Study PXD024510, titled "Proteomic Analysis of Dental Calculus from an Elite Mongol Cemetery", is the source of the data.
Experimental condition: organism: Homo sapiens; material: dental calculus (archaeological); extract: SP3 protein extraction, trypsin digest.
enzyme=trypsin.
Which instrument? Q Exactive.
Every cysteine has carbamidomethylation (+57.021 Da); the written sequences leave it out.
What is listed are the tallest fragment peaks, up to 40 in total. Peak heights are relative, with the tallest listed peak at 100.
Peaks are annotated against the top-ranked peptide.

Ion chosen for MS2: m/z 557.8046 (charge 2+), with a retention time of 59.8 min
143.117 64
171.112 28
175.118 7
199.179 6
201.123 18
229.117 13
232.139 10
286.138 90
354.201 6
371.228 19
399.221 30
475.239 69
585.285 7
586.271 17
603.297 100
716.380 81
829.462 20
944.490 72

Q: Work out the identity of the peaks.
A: 175.118 y1+ +R; 232.139 y2+ +G; 475.239 y4+ +GW; 603.297 y5+ +Q; 716.380 y6+ +I; 829.462 y7+ +L; 944.490 y8+ +D; 171.112 b2+ +GI; 286.138 b3+ +D; 399.221 b4+ +L; 586.271 y5-NH3+; 143.117 a2+; 371.228 a4+; 201.123 internal ID-CO; 229.117 internal ID

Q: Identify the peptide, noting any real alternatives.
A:
  GIDLIQGWGR	secure

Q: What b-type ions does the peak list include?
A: b2, b3 and b4.

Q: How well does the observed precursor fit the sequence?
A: Using the theoretical m/z of 557.8038, one obtains an error of +1.4 ppm.

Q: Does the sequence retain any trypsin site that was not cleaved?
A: It has none.